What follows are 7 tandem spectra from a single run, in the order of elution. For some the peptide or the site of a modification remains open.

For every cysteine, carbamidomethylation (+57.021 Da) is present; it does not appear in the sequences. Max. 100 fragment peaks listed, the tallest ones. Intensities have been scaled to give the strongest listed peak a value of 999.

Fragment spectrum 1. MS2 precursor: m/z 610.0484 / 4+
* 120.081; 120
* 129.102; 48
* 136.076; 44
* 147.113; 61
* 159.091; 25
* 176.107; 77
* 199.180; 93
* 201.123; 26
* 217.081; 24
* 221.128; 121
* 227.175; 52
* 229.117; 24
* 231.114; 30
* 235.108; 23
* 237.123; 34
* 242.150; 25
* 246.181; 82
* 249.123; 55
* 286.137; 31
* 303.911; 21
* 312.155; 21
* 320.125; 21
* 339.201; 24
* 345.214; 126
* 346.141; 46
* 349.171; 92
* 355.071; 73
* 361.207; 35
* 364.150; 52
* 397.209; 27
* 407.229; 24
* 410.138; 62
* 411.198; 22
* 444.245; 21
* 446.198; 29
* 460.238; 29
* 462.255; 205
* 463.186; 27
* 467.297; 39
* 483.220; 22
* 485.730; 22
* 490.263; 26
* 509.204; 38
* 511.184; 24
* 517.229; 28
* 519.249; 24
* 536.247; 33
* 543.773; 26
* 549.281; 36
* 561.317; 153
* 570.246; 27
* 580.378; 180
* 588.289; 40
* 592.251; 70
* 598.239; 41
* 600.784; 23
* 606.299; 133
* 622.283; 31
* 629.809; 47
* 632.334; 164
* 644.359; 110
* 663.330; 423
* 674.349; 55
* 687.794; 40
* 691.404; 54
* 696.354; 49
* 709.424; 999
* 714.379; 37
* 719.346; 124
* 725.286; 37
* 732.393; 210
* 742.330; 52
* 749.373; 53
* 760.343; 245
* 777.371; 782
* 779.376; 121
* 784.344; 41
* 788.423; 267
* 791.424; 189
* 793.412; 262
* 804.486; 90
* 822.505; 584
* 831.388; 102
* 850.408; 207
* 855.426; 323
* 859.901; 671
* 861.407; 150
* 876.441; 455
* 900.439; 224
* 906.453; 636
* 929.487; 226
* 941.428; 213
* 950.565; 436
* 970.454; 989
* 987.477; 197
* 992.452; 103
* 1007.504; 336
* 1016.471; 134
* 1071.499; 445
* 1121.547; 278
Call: IIIDTYGGW[Dioxidation]GAHGGGAFSGKDPTK (speculative)
Peak annotations:
y1	147.113
y3	345.214
y4	460.238
y7	732.393
y10	1007.504
y12	1121.547
y13^2+	629.809
y17^2+	831.388
y18^2+	859.901
y19^2+	941.428
b2	227.175
y1-H2O	129.102
y7-H2O	714.379
a2	199.180
imm. F	120.081
imm. Y	136.076
imm. W	159.091

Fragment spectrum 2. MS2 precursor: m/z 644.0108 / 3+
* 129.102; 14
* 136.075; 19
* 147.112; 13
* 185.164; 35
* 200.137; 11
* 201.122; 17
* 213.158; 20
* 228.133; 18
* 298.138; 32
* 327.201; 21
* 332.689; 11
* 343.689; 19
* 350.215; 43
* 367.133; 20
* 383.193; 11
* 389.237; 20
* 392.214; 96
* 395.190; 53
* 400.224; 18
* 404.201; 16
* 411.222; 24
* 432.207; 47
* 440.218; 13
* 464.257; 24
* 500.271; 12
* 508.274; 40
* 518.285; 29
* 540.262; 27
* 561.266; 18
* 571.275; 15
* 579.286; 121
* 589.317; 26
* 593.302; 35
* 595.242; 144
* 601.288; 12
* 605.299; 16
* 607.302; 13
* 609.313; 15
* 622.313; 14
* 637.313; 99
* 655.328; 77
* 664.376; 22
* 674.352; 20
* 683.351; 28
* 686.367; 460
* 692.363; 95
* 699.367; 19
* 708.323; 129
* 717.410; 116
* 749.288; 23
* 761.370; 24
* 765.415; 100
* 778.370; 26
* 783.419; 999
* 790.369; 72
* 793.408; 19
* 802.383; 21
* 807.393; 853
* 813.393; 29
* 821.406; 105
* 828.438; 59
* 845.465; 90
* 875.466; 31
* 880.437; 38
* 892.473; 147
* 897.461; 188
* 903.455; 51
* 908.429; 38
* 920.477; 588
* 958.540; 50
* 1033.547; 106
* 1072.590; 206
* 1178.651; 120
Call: VLHNDIDLLNPPAELEK (firm)
Mass error: -5.3 ppm
Peak annotations:
y1	147.112
y3	389.237
y4	518.285
y5	589.317
y6	686.367
y6^2+	343.689
y7	783.419
y7^2+	392.214
y8	897.461
b2	213.158
b3	350.215
b4	464.257
b5	579.286
b6	692.363
b7	807.393
b7^2+	404.201
b8	920.477
b9	1033.547
y1-H2O	129.102
y4-H2O	500.271
y7-H2O	765.415
y8-NH3	880.437
b5-H2O	561.266
b6-H2O	674.352
b7-NH3	790.369
b7-H2O^2+	395.190
b8-NH3	903.455
b9-H2O^2+	508.274
a2	185.164
a6	664.376
LN-CO internal	200.137
LN internal	228.133
PAE internal	298.138
HND internal	367.133
PAEL internal	411.222
PAELE internal	540.262
PPAELE internal	637.313

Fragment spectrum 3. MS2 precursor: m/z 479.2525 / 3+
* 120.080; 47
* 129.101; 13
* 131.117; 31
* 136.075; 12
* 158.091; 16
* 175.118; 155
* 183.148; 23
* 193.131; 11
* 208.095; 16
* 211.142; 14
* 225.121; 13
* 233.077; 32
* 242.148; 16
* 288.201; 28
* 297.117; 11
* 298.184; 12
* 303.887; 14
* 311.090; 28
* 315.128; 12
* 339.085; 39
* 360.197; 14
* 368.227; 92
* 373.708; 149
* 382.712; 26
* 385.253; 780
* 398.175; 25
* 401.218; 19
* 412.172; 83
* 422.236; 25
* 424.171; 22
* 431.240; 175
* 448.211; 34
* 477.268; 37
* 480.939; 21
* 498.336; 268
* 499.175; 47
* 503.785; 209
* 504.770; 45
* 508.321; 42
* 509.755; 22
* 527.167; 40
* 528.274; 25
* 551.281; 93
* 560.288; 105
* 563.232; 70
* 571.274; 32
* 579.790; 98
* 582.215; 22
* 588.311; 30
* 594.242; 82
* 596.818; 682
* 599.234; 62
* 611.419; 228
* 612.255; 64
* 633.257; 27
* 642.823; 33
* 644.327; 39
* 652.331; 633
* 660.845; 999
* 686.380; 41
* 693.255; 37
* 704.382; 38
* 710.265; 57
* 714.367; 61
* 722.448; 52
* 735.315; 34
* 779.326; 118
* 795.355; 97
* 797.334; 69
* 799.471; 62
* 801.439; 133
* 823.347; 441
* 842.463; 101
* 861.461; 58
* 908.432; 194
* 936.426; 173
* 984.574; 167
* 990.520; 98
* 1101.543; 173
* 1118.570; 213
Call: IQGEFPEILPIR with an aluminium ion in place of three protons (+23.958 Da); the site is not settled (good)
Peak annotations:
y1	175.118
y2	288.201
y3	385.253
y3^2+	193.131
y4	498.336
y5	611.419
y6^2+	382.712
y7	861.461
y7^2+	431.240
y8^2+	504.770
b2	242.148
y1-NH3	158.091
y3-NH3	368.227
y6-H2O^2+	373.708
y7-H2O^2+	422.236
y8-H2O	990.520
y9-H2O^2+	560.288
b2-NH3	225.121
QGE-H2O internal	297.117
QGE internal	315.128
EFPE[Cation:Al] internal	527.167
imm. F	120.080

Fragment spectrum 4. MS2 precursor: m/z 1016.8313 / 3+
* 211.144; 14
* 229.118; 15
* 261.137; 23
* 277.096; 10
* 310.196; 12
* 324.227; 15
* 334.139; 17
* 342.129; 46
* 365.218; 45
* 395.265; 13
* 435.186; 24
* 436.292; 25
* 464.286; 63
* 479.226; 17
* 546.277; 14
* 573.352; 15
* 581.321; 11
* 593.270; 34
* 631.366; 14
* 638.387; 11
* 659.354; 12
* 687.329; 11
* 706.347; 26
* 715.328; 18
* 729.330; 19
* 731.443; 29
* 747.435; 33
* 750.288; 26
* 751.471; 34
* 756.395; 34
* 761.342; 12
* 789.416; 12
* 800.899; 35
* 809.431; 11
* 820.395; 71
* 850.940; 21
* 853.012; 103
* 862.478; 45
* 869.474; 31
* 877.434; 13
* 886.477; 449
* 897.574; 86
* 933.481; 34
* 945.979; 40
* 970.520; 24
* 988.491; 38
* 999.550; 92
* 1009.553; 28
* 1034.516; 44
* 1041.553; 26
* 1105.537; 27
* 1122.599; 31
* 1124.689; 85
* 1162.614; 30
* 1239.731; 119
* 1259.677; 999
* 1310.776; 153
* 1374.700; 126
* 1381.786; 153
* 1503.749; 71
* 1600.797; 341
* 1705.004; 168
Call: VPPAVPGIMFLSGGQSEM[Oxidation]EATLNLNSMNK (good)
Mass error: -1.5 ppm
Peak annotations:
y4	479.226
y5	593.270
y6	706.347
y7	820.395
y8	933.481
y9	1034.516
b4	365.218
b5	464.286
b8	731.443
b9	862.478
b10	1009.553
a5	436.292

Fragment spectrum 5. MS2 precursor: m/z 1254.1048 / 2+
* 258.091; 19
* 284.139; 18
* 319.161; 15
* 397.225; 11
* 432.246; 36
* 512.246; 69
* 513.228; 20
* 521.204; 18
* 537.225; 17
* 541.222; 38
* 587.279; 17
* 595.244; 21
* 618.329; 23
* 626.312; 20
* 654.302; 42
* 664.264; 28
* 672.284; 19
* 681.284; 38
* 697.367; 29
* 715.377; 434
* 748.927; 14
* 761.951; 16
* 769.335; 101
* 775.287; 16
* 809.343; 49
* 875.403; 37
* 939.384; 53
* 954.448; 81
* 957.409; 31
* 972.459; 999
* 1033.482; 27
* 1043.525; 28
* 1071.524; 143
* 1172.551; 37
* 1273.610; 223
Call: AGPNTNGSQFFICTVPTPWLDGK (tentative)
Peak annotations:
y3	319.161
y4	432.246
y5	618.329
y6	715.377
y11	1273.610
y6-H2O	697.367
b7-NH3	595.244
b8-H2O	681.284
b9-H2O	809.343
b10-NH3	957.409
PWL internal	397.225
PWLD internal	512.246

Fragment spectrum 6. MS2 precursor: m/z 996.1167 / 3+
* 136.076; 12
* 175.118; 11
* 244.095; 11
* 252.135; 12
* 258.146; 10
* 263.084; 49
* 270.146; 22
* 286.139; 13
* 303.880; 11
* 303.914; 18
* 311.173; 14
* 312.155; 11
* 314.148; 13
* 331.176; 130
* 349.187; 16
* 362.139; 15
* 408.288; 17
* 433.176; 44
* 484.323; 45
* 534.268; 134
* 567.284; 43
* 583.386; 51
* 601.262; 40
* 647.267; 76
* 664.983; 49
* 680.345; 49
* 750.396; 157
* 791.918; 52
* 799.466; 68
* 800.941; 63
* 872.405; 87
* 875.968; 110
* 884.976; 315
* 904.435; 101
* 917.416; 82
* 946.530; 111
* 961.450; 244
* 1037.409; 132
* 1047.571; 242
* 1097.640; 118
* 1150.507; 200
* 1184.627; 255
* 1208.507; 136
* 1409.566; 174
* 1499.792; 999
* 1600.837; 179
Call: DGIM[Oxidation]DVFDQIGGTVLSNSCGPCIGQW[Oxidation]K (tentative)
Peak annotations:
y2	349.187
y4	534.268
y7	904.435
y8	961.450
y10	1208.507
y12	1409.566
b3	286.139
b4	433.176
b6	647.267
b9	1037.409
b10	1150.507
y2-H2O	331.176
a3	258.146
M[Oxidation]DV internal	362.139

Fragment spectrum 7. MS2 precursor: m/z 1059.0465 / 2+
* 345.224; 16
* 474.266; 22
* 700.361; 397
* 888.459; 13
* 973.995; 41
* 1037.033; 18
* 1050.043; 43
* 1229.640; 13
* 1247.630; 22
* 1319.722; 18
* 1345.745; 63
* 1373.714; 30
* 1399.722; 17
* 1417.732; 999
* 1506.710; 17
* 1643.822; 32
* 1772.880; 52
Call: GIPGLLWETSLLDPEEGIR with a sodium ion in place of a proton (+21.982 Da) (unlocalised) (tentative)
Peak annotations:
y3	345.224
y4	474.266
y6	700.361
y11	1229.640
y17^2+	973.995
b8	888.459
b13	1417.732
b15	1643.822
b16	1772.880
b13-H2O	1399.722
precursor-H2O^2+	1050.043

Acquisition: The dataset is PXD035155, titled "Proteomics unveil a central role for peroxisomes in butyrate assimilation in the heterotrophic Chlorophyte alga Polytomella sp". This one is from Polytomella sp. SAG 198.80. The protein sample was treated with trypsin for digestion. Source instrument: Q Exactive HF.